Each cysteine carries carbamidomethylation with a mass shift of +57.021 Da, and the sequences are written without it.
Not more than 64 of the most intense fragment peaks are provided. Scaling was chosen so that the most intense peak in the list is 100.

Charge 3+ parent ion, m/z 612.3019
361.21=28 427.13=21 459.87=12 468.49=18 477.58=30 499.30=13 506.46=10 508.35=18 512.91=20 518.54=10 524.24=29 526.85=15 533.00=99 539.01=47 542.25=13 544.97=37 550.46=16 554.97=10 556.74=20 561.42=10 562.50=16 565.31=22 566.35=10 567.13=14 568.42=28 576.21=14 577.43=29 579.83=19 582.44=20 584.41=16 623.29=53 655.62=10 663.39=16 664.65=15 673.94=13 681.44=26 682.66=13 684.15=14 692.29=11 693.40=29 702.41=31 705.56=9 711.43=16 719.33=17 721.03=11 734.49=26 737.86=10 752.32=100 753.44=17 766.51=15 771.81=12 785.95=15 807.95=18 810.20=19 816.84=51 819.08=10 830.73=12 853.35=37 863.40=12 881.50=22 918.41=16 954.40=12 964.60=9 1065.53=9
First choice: IATQGPLAETTEDFWR [99%]
Modifications: none | Chemical formula: C82H123N21O27 | Intensity explained: 31% | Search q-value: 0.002 | Peptide ends: one end was not made by the enzyme | Order not fixed by the main ion series: I1-Q4, G5-P6, A8-E9, W15-R16
Assigned peaks:
361.21=28 [y2] 427.13=21 [?] 459.87=12 [?] 468.49=18 [?] 477.58=30 [?] 499.30=13 [?] 506.46=10 [?] 508.35=18 [y3] 512.91=20 [?] 518.54=10 [?] 524.24=29 [?] 526.85=15 [?] 533.00=99 [?] 539.01=47 [?] 542.25=13 [y8(2+) or b11(2+)] 544.97=37 [?] 550.46=16 [?] 554.97=10 [?] 556.74=20 [?] 561.42=10 [?] 562.50=16 [?] 565.31=22 [?] 566.35=10 [?] 567.13=14 [?] 568.42=28 [b6] 576.21=14 [?] 577.43=29 [?] 579.83=19 [?] 582.44=20 [?] 584.41=16 [?] 623.29=53 [y4] 655.62=10 [?] 663.39=16 [b7-18] 664.65=15 [?] 673.94=13 [?] 681.44=26 [b7] 682.66=13 [?] 684.15=14 [?] 692.29=11 [?] 693.40=29 [?] 702.41=31 [y12-18(2+)] 705.56=9 [?] 711.43=16 [y12(2+)] 719.33=17 [?] 721.03=11 [?] 734.49=26 [?] 737.86=10 [b14(2+)] 752.32=100 [y5] 753.44=17 [y5 13C] 766.51=15 [?] 771.81=12 [?] 785.95=15 [?] 807.95=18 [?] 810.20=19 [?] 816.84=51 [?] 819.08=10 [?] 830.73=12 [?] 853.35=37 [y6] 863.40=12 [?] 881.50=22 [b9] 918.41=16 [?] 954.40=12 [y7] 964.60=9 [?] 1065.53=9 [?]

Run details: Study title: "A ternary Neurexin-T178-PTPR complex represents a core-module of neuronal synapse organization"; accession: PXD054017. Organisms in this study: Mus musculus and Rattus norvegicus. Sample conditions: material: brain membrane fraction; treatment: affinity purification with anti-PTPRS; method: Orbitrap Elite, CID top10. Cleaved with trypsin. The fragments were produced by CID. Low-resolution MS/MS; allow 0.5 m/z on fragment masses.